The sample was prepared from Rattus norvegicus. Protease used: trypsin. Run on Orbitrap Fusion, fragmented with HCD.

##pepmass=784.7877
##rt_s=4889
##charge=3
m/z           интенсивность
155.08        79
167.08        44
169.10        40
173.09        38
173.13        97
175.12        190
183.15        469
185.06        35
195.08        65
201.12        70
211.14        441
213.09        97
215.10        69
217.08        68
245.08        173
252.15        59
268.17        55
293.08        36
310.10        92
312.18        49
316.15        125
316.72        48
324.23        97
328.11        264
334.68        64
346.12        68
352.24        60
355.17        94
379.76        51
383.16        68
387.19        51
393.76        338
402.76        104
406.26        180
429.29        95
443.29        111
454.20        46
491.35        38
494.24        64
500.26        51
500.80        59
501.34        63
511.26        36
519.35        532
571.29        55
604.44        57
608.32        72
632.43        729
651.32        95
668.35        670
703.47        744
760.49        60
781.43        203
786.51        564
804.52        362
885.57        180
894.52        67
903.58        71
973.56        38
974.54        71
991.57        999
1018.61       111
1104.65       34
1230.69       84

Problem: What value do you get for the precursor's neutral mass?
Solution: Multiplying (m/z − 1.00728) by 3 gives a neutral mass of 2351.341 Da.

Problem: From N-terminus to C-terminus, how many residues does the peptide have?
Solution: 19 residues in total.

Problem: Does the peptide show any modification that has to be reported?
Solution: Affirmative: a TMTpro tag on the N-terminus.

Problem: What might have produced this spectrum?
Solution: [TMTpro]-TLLATVDETIPILPASTHR
Match confidence: 99%
Other contenders: -

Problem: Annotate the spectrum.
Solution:
mz,ion
175.12,y(1)
312.18,y(2)
500.26,y(4)
571.29,y(5)
668.35,y(6)
334.68,y(6)++
781.43,y(7)
894.52,y(8)
991.57,y(9)
1104.65,y(10)
406.26,b(1)
519.35,b(2)
632.43,b(3)
703.47,b(4)
804.52,b(5)
903.58,b(6)
1018.61,b(7)
651.32,y(6)-NH3
973.56,y(9)-H2O
974.54,y(9)-NH3
501.34,b(2)-H2O
786.51,b(5)-H2O
885.57,b(6)-H2O
1230.69,b(9)-H2O
491.35,a(2)
604.44,a(3)
155.08,AT-H2O internal
169.10,PA internal
173.09,AT internal
173.13,TV-CO internal
183.15,IP-CO internal
201.12,TV internal
211.14,IP internal
215.10,VD internal
217.08,DE-CO internal
245.08,DE internal
316.15,TVD internal
324.23,IPI internal
328.11,DET-H2O internal
346.12,DET internal
387.19,ATVD internal
494.24,PASTH internal

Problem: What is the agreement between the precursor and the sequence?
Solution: Since the calculated m/z is 784.7868, the error works out to +1.2 ppm.

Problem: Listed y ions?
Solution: y1, y2, y4, y5, y6, y7, y8, y9 and y10.